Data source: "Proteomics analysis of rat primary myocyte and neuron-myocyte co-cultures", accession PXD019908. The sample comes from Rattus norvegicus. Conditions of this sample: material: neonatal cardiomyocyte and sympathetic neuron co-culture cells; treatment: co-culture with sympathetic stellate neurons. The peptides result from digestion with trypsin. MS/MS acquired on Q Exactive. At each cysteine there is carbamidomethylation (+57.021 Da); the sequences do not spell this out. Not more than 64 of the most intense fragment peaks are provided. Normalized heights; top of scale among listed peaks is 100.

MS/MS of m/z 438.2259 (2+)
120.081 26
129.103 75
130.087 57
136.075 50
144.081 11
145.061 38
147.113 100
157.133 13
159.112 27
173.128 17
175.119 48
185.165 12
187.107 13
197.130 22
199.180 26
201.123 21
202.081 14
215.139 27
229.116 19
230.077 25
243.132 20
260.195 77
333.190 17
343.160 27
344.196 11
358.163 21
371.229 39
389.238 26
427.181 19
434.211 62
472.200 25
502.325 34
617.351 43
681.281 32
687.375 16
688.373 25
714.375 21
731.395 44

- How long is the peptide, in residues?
  Peptide length = 8 residues.

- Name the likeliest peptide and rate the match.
  GSNDLEIK [99%]

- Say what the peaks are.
  - y1-H2O, 129.103
- y1-NH3, 130.087
- b2, 145.061
- y1, 147.113
- y2, 260.195
- NDL internal, 343.160
- DLE internal, 358.163
- y3-H2O, 371.229
- y3, 389.238
- y4, 502.325
- y5, 617.351
- y6-NH3, 714.375
- y6, 731.395

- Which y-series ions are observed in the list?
  y1, y2, y3, y4, y5 and y6.

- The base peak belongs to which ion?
  The ion y1 gives the peak at m/z 147.113; it corresponds to the last residue (K), charge 1+.